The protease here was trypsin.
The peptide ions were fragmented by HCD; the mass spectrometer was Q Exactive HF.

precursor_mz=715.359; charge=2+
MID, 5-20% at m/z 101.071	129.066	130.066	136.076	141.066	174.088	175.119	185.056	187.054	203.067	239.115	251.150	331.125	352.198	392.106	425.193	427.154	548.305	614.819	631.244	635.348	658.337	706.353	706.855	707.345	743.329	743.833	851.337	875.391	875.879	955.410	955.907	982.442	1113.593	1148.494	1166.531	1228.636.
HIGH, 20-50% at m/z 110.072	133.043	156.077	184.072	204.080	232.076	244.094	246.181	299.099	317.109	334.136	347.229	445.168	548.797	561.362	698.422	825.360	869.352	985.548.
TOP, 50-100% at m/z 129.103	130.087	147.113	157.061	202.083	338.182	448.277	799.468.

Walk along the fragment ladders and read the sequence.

The precursor sits at m/z 715.359 with charge 2+, so the neutral mass is 1428.703 Da.

y ladder, read from the C-terminal end, beginning with water plus a proton (19.018):
y1 147.113: +128.095 = K
y2 246.181: +99.068 = V
y3 347.229: +101.048 = T
y4 448.277: +101.048 = T
y5 561.362: +113.085 = L/I
y6 698.422: +137.060 = H
y7 799.468: +101.046 = T
y8 985.548: +186.080 = W
y10 1228.636: +243.088 = tentatively D + Q, or E + N, or G + W, order unknown
Step from the final y ion to the whole peptide (MH+): 201.07 = tentatively N + S, order unknown

b series read N-terminus first; origin at a proton (1.007):
b2 202.083: +201.076 = tentatively N + S, order unknown
b3 317.109: +115.026 = D
b4 445.168: +128.059 = Q
b5 631.244: +186.076 = W
b7 869.352: +238.108 = tentatively H + T, order unknown
b8 982.442: +113.090 = L/I

Sequence with mass gaps: [201.076]DQWTHLTTVK. I and L are not distinguished.

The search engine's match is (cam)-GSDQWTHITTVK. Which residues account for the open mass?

- (cam)-GS: calculated 201.075, observed 201.076
The whole peptide comes to 1428.700 Da, against 1428.703 measured.

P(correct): 0.90
Peak annotations:
mz,ion
101.07,imm Q
110.07,imm H
129.10,y1-H2O
130.09,y1-NH3
147.11,y1
174.09,a2
184.07,b2-H2O
185.06,internal SD-H2O
202.08,b2
203.07,internal SD
239.12,internal TH
244.09,internal DQ
246.18,y2
251.15,internal HI
299.10,b3-H2O
317.11,b3
331.13,internal SDQ
347.23,y3
352.20,internal THI
425.19,internal WTH
427.15,b4-H2O
445.17,b4
448.28,y4
548.31,y9-H2O++
548.80,y9-NH3++
561.36,y5
614.82,y10++
631.24,b5
658.34,y11++
698.42,y6
706.35,prec-H2O++
706.86,prec-H2O++ isotope
799.47,y7
851.34,b7-H2O
869.35,b7
982.44,b8
985.55,y8
1166.53,b10-H2O
1228.64,y10